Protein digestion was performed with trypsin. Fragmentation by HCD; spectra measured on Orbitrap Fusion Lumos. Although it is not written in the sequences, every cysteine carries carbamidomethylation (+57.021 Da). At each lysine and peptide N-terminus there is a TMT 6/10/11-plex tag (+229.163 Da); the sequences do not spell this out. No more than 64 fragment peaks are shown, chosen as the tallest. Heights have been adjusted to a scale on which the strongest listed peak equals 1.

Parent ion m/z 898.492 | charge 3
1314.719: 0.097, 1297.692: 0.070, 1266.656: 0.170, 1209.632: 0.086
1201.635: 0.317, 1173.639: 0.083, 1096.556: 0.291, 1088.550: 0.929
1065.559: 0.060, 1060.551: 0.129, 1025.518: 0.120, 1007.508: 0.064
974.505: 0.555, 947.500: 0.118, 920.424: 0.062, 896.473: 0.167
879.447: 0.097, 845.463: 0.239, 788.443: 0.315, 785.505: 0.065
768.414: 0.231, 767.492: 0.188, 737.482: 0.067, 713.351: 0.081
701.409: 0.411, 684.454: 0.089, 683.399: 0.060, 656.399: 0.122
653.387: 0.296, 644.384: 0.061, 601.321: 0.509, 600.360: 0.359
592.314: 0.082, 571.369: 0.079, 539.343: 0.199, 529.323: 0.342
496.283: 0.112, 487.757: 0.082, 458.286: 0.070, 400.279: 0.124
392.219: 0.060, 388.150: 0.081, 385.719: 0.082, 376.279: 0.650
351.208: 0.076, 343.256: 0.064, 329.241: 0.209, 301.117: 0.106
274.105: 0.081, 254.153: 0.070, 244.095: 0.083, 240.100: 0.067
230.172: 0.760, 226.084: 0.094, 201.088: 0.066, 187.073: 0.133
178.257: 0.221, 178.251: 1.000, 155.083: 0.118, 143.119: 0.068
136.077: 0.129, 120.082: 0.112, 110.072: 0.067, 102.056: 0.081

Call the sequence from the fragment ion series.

Converting the precursor at m/z 898.492 (3+) to neutral mass gives 2692.454 Da.

The y series goes from the C-terminus, and its starting value is water plus a proton (19.018):
y1 376.279: +357.261 = K(+229.16)
y2 539.343: +163.064 = Y
y3 653.387: +114.044 = N
y4 768.414: +115.027 = D
y5 896.473: +128.059 = Q
y6 1025.518: +129.045 = E
y7 1096.556: +71.038 = A
y8 1209.632: +113.076 = L/I
y9 1266.656: +57.024 = G
Step from the final y ion to the whole peptide (MH+): 1426.81 = residues not identified by this step

The b series goes from the N-terminus, and its starting value is a proton (1.007):
b1 329.241: +328.234 = V with the terminal +229.16
b2 400.279: +71.038 = A
b3 529.323: +129.044 = E
b4 600.360: +71.037 = A
b5 701.409: +101.049 = T
b6 788.443: +87.034 = S
b7 845.463: +57.020 = G
b8 974.505: +129.042 = E
b9 1088.550: +114.045 = N
b10 1201.635: +113.085 = L/I
b11 1314.719: +113.084 = L/I

b 1314.719 plus y 1266.656 differs from the neutral mass plus two protons by 113.09 = L/I

Sequence matched: VAEATSGENLLIGIAEQDNYK (theoretical mass 2692.433 Da). Caveat: nothing in these steps tells L from I.

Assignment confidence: 0.99
Peak labels:
- 102.056: imm E
- 136.077: imm Y
- 187.073: int(GE)
- 201.088: int(AE)
- 226.084: int(EN-H2O)
- 230.172: tag ion
- 244.095: int(EN)
- 274.105: int(SGE)
- 301.117: int(GEN)
- 329.241: b1
- 376.279: y1
- 388.150: int(SGEN)
- 400.279: b2
- 529.323: b3
- 539.343: y2
- 600.360: b4
- 653.387: y3
- 683.399: b5-H2O
- 701.409: b5
- 768.414: y4
- 788.443: b6
- 845.463: b7
- 879.447: y5-NH3
- 896.473: y5
- 974.505: b8
- 1007.508: y6-H2O
- 1025.518: y6
- 1060.551: a9
- 1088.550: b9
- 1096.556: y7
- 1173.639: a10
- 1201.635: b10
- 1209.632: y8
- 1266.656: y9
- 1297.692: b11-NH3
- 1314.719: b11